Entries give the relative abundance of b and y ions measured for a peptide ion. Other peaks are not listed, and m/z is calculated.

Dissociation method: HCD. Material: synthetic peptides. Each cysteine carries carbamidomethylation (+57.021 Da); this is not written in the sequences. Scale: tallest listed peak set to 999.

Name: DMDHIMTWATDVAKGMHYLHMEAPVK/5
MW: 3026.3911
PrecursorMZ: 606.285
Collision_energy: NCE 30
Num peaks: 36
147.1128 446 y1+
246.1812 100 y2+
247.0747 31 b2+
343.2340 246 y3+
406.2102 309 y7++
414.2711 264 y4+
422.6700 49 b7++
462.7522 40 y8++
499.1606 539 b4+
514.2636 83 y13+++
537.9426 125 y14+++
543.3137 154 y5+
544.2839 130 y9++
570.9655 308 y15+++
609.3078 392 y16+++
612.2446 701 b5+
612.8134 107 y10++
642.9904 782 y17+++
666.6694 999 y18+++
674.3542 385 y6+
706.8443 466 y12++
728.6958 234 y19+++
743.2851 437 b6+
762.3784 171 y20+++
770.8918 184 y13++
806.4103 421 y14++
811.4131 389 y7+
844.3328 450 b7+
855.9446 84 y15++
913.4580 214 y16++
924.4971 160 y8+
963.9819 179 y17++
999.5004 188 y18++
1030.4121 48 b8+
1087.5604 98 y9+
1101.4492 45 b9+

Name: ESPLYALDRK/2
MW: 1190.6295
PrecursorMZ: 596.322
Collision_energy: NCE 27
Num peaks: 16
147.1128 127 y1+
217.0819 79 b2+
303.2139 99 y2+
314.1347 28 b3+
383.2163 23 y6++
418.2408 60 y3+
427.2187 36 b4+
488.2847 999 y8++
523.2693 30 b9++
531.3250 74 y4+
531.8007 142 y9++
602.3621 216 y5+
661.3192 31 b6+
765.4254 235 y6+
774.4033 77 b7+
975.5622 71 y8+

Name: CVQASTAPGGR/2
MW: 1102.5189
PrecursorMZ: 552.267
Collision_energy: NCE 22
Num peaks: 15
260.1064 708 b2+
289.1619 34 y3+
386.2146 576 y4+
388.1649 495 b3+
422.7172 226 y9++
457.2518 247 y5+
459.2020 317 b4+
472.2514 24 y10++
546.2341 147 b5+
558.2994 321 y6+
645.3315 604 y7+
647.2817 57 b6+
716.3686 652 y8+
718.3188 151 b7+
844.4272 999 y9+

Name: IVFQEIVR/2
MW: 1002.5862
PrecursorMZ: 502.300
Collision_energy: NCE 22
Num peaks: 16
175.1190 29 y1+
213.1598 457 b2+
274.1874 34 y2+
322.6899 11 y5++
360.2282 41 b3+
387.2714 42 y3+
396.2242 440 y6++
445.7584 43 y7++
488.2867 18 b4+
516.3140 139 y4+
617.3293 18 b5+
644.3726 170 y5+
730.4134 13 b6+
791.4410 999 y6+
829.4818 7 b7+
890.5094 91 y7+

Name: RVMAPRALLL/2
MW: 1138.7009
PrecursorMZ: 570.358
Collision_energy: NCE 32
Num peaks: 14
132.1019 200 y1+
245.1860 492 y2+
256.1768 90 b2+
356.2078 578 b6++
387.2173 111 b3+
391.7263 195 b7++
448.2684 461 b8++
458.2544 378 b4+
504.8104 999 b9++
555.3072 41 b5+
682.4610 324 y6+
753.4981 309 y7+
884.5386 963 y8+
983.6071 903 y9+